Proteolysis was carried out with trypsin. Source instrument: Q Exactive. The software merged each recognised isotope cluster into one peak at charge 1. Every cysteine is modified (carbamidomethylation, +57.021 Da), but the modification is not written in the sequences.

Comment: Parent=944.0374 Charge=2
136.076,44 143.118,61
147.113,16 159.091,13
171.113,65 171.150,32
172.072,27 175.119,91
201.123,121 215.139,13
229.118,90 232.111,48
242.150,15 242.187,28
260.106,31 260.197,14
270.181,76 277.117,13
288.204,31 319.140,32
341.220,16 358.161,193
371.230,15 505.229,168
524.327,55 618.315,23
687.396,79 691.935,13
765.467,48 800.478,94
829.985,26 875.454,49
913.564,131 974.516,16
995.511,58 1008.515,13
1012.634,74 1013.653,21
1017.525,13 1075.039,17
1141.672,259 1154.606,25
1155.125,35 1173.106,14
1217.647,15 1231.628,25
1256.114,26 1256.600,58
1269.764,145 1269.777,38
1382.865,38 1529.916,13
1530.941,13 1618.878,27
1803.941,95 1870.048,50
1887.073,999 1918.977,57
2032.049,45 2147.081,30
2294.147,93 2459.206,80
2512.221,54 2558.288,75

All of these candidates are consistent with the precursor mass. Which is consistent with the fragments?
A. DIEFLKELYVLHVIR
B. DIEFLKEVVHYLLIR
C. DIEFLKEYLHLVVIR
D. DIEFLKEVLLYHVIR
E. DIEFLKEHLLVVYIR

D = DIEFLKEVLLYHVIR. For the b and y ions, the match counts are 16 for A, 17 for B, 15 for C, 20 for D and 15 for E.

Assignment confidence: confident
Peak labels: Y immonium at 136.076, y1 at 175.119, a2 at 201.123, b2 at 229.118, internal LK at 242.187, internal EF at 277.117, y2 at 288.204, b3 at 358.161, internal LKE at 371.230, b4 at 505.229, y4 at 524.327, b5 at 618.315, y5 at 687.396, y11²⁺ at 691.935, y12²⁺ at 765.467, y6 at 800.478, y13²⁺ at 829.985, b7 at 875.454, y7 at 913.564, b8 at 974.516, y8 at 1012.634, y9 at 1141.672, y10 at 1269.764, y11 at 1382.865, y12 at 1529.916, parent at 1887.073